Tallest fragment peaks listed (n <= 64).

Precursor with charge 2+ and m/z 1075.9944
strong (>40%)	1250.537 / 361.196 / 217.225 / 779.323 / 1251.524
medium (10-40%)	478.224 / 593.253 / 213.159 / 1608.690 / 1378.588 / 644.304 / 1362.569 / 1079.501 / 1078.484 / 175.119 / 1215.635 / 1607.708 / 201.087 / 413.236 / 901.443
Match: VLAEMTQQGDWIWDESSR
Posterior probability: 0.99
Molecular formula: C93H139N25O32S; Explained intensity: 53%; Cleavages seen: 10 of 17; Protein: Levansucrase (ftf, P11701); Position in protein: 626-643
Annotation:
175.119	y1
478.224	y4
593.253	y5
779.323	y6
1078.484	y8
1250.537	y10
1378.588	y11
1607.708	y13
213.159	b2
413.236	b4
901.443	b8
201.087	internal AE

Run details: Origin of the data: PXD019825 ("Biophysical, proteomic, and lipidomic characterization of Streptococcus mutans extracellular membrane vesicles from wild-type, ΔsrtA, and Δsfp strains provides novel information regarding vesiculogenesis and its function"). Species of origin: Streptococcus mutans serotype C. Recorded for this sample: material: cytoplasmic membrane; medium: Terleckyj defined medium; genotype: sfp deletion. Digestion: trypsin. Instrument used: Q Exactive HF.